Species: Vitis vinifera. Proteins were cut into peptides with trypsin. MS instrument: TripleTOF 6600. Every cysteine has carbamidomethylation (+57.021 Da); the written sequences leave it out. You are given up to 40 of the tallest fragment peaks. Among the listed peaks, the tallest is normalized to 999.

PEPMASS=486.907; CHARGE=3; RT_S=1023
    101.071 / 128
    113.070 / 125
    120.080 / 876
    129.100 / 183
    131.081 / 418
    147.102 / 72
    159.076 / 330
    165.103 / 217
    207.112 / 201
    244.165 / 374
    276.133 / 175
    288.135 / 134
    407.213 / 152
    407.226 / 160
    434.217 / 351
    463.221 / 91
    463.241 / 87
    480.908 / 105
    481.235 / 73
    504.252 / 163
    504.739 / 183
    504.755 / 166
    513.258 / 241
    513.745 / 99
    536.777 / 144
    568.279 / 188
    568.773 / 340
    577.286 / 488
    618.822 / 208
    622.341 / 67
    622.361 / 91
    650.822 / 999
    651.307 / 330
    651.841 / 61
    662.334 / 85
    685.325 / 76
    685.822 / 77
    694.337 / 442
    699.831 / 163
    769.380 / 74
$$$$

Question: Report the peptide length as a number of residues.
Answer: Residues: 12.

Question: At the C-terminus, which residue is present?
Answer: Lysine, K.

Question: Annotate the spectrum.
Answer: 244.165 y2 +PK, 407.226 y3 +Y, 622.361 y5 +SK, 769.380 y6 +M(ox), 513.258 y8(2+) +QQ, 577.286 y9(2+) +Q, 650.822 y10(2+) +F, 434.217 y10(3+), 694.337 y11(2+) +S, 463.221 y11(3+), 159.076 b2 +AS, 129.100 y1-H2O, 504.252 y8-H2O(2+), 504.739 y8-NH3(2+), 568.279 y9-H2O(2+), 568.773 y9-NH3(2+), 618.822 y10-CH4SO(2+), 662.334 y11-CH4SO(2+), 685.325 y11-H2O(2+), 685.822 y11-NH3(2+), 288.135 b3-H2O, 131.081 a2, 480.908 precursor-H2O(3+), 481.235 precursor-NH3(3+), 276.133 int. FQ, 101.071 imm Q, 120.080 imm F, 504.755 y8-H2O(2+) isotope

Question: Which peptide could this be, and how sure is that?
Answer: ASFQQQM(ox)SKYPK
P(correct): 99%